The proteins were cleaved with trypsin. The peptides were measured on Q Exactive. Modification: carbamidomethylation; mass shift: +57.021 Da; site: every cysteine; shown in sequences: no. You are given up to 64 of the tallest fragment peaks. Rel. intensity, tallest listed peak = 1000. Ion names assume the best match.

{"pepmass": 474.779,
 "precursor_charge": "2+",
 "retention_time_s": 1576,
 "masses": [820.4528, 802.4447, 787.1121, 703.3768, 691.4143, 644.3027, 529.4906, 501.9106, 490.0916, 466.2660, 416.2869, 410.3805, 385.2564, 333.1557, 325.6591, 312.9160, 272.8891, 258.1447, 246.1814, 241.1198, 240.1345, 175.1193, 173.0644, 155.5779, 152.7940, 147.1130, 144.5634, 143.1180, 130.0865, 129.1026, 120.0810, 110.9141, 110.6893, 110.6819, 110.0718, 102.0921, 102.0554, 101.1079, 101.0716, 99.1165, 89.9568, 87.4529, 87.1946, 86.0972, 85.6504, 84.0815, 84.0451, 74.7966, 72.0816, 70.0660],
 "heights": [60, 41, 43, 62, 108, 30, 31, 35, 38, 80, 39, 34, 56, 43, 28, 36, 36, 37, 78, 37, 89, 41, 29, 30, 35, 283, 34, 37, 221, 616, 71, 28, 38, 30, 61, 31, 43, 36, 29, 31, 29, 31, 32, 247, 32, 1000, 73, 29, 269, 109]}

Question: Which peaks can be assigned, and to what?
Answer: {"147.1130": "y1+", "246.1814": "y2+", "416.2869": "y4+", "691.4143": "y6+", "820.4528": "y7+", "258.1447": "b2+", "703.3768": "b6+", "802.4447": "b7+", "129.1026": "y1-H2O+", "130.0865": "y1-NH3+", "240.1345": "b2-H2O+", "241.1198": "b2-NH3+", "101.1079": "a1+", "466.2660": "parent-NH3++", "333.1557": "internal FQG", "72.0816": "immonium V", "84.0451": "immonium E-H2O", "84.0815": "immonium K-NH3", "86.0972": "immonium L/I", "101.0716": "immonium Q", "102.0554": "immonium E", "120.0810": "immonium F"}

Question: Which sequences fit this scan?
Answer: KEFQGLVK (confident, 99%)

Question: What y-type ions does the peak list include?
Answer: y1, y2, y4, y6 and y7.